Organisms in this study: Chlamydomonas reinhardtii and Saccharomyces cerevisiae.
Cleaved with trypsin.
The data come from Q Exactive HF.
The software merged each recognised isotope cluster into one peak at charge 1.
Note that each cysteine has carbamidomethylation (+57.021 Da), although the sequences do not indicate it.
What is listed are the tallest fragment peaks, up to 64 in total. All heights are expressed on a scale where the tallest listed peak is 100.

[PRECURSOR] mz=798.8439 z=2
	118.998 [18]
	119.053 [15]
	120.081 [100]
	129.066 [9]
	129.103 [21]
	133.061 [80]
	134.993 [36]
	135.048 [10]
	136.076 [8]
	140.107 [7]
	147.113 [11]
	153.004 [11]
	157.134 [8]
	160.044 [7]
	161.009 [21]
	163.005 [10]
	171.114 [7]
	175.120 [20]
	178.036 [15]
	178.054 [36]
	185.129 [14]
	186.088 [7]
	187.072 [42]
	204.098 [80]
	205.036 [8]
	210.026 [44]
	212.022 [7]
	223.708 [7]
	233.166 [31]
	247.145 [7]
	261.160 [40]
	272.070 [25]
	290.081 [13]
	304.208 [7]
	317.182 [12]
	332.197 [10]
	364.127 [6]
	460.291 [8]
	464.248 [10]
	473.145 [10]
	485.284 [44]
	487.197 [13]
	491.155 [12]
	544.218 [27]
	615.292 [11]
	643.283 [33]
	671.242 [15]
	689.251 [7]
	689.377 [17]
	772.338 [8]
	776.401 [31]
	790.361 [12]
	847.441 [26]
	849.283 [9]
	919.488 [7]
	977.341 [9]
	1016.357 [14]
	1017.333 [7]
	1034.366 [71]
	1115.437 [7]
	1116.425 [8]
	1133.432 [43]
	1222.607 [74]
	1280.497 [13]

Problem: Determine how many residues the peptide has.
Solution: The peptide has 15 residues.

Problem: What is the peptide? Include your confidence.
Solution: ECSNPTCGAGVFLAN
Chance of being right: 0.99

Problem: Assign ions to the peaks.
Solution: 133.061 y1; 204.098 y2; 317.182 y3; 464.248 y4; 290.081 b2; 491.155 b4; 689.251 b6; 849.283 b7; 977.341 b9; 1034.366 b10; 1133.432 b11; 1280.497 b12; 186.088 y2-H2O; 187.072 y2-NH3; 272.070 b2-H2O; 473.145 b4-H2O; 671.242 b6-H2O; 1016.357 b10-H2O; 1017.333 b10-NH3; 1115.437 b11-H2O; 129.066 GA internal; 157.134 LA-CO internal; 185.129 LA internal; 233.166 FL-CO internal; 247.145 VF internal; 261.160 FL internal; 332.197 FLA internal; 487.197 PTCGA internal; 544.218 PTCGAG internal; 120.081 immonium F